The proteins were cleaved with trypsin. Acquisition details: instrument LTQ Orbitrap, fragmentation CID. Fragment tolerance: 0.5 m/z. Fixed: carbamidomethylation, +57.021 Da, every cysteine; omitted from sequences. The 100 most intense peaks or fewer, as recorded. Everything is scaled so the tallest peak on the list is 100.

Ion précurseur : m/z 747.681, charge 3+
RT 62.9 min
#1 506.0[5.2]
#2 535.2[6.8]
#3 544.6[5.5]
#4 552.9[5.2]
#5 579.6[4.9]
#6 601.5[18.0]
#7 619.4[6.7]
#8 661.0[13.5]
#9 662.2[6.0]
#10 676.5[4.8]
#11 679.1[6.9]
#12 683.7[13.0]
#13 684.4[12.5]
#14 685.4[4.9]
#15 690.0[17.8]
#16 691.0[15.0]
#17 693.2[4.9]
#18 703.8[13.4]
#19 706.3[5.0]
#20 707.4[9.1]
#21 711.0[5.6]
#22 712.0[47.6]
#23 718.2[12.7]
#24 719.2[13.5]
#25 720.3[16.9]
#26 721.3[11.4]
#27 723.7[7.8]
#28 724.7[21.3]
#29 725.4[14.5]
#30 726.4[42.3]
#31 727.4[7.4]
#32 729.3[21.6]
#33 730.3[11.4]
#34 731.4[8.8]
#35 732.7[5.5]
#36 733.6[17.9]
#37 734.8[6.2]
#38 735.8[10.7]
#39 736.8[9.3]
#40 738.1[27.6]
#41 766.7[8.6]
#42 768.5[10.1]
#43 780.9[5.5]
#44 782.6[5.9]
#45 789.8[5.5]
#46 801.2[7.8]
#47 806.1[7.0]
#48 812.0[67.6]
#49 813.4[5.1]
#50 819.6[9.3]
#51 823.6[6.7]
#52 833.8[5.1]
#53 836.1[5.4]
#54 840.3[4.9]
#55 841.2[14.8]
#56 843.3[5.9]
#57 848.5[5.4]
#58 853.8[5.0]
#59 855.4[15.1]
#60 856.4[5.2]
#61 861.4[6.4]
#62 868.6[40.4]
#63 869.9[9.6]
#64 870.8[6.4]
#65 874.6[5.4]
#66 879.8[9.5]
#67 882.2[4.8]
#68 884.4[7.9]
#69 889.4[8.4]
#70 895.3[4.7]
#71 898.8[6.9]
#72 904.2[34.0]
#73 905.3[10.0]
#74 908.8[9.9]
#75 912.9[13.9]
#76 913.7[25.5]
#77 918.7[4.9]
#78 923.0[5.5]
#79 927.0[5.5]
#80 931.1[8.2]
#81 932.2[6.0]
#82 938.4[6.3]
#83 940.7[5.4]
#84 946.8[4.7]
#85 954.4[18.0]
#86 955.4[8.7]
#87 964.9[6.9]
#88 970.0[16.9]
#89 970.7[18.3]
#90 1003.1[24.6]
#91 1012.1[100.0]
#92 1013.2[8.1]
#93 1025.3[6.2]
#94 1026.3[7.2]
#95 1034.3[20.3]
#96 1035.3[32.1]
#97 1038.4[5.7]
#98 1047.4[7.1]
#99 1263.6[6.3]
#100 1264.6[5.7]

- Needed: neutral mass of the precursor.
  Take the m/z, subtract 1.00728, multiply what remains by 3, and you get 2240.021 Da.

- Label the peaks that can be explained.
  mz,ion
1012.1,y19++
812.0,y15++
712.0,y13++
868.6,y16++
904.2,y17++
954.4,y18++
683.7,y12++
768.5,y14++
619.4,b6
552.9,y10++
706.3,b7

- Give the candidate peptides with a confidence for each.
    AM(ox)DTAISLGFNSAQHYAGGWK (very high, 99%)

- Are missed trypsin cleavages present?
  No site was missed.

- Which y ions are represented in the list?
  y10, y12, y13, y14, y15, y16, y17, y18 and y19.